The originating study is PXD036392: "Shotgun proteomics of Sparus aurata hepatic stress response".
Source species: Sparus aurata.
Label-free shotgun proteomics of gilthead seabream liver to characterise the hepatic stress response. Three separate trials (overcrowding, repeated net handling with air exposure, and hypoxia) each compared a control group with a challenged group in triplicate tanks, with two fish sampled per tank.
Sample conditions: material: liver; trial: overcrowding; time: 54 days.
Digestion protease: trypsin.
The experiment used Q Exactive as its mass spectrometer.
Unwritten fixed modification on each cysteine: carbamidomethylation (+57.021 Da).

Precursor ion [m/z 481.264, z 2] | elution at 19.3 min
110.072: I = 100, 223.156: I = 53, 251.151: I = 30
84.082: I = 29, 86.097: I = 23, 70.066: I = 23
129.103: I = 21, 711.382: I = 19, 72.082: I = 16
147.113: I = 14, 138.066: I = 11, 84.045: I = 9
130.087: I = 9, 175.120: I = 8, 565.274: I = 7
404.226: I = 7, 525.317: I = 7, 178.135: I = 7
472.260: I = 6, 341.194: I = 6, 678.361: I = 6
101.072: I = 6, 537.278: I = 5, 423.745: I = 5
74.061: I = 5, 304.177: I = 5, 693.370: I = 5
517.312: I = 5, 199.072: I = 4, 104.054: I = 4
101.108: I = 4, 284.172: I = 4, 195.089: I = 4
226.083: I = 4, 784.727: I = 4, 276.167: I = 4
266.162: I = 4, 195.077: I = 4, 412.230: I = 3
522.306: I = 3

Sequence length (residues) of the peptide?
Its length is 9 residues.

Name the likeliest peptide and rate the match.
HIADLAGHK
Assignment confidence: confident
Close rivals: none

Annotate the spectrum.
imm. H (110.072) | a(2) (223.156) | b(2) (251.151) | imm. K-NH3 (84.082) | imm. L/I (86.097) | y(1)-H2O (129.103) | y(7) (711.382) | y(1) (147.113) | y(1)-NH3 (130.087) | y(8)-NH3²⁺ (404.226) | y(5) (525.317) | p-H2O²⁺ (472.260) | y(3) (341.194) | b(7) (678.361) | b(3)-H2O (304.177) | y(7)-H2O (693.370) | imm. K (101.108) | y(2) (284.172) | internal-GH (195.089) | y(2)-H2O (266.162) | y(4) (412.230)

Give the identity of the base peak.
Peak m/z 110.072 -> imm. H: the immonium ion of histidine.

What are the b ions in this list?
b2 and b7.

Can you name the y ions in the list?
y1, y2, y3, y4, y5 and y7.